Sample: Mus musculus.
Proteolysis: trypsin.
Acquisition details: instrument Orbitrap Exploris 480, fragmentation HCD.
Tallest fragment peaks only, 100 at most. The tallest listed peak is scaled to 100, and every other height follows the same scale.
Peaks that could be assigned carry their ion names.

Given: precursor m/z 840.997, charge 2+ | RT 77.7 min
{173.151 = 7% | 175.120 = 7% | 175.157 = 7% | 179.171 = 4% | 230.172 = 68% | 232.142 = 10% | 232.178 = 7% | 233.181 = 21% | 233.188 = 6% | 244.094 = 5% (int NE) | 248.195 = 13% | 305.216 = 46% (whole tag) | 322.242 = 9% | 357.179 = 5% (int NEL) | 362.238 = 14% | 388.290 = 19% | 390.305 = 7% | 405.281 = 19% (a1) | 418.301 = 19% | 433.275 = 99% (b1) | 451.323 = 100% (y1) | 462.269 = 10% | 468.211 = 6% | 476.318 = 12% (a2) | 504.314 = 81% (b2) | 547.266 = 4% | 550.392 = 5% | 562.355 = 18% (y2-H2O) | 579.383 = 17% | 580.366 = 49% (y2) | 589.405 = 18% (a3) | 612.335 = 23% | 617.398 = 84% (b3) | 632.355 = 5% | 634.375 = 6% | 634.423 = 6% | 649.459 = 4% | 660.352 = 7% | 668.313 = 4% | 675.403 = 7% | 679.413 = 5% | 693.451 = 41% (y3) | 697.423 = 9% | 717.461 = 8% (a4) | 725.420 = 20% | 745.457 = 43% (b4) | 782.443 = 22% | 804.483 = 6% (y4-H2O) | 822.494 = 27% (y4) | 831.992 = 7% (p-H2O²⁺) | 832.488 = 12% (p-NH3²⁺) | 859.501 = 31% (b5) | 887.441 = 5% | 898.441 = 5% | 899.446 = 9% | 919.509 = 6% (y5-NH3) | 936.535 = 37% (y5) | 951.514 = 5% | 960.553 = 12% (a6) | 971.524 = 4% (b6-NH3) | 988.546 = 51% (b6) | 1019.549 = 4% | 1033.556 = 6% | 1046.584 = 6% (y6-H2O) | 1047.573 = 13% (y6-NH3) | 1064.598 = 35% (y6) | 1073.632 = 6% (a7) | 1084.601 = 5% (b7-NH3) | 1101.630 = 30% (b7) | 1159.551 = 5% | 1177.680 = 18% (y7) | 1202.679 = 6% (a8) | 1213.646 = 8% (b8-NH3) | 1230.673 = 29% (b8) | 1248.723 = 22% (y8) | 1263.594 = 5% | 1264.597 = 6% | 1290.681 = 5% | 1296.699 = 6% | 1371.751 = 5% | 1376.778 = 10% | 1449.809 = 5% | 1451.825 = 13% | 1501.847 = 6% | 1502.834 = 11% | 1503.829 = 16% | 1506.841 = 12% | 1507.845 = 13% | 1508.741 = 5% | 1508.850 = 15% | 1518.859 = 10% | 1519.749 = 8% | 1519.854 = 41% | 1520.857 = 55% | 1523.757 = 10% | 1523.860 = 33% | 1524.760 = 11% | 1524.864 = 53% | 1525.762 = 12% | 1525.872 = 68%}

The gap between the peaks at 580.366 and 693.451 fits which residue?
The difference is 113.085, which corresponds to leucine or isoleucine (L/I), residue mass 113.084.

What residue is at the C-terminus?
Lysine (K).

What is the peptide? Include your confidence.
#1 [TMTpro]-QALQNELEK[TMTpro] | 99%

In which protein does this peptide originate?
Microtubule cross-linking factor 3 (Mtcl3, Q6NZL0), residues 482 to 490.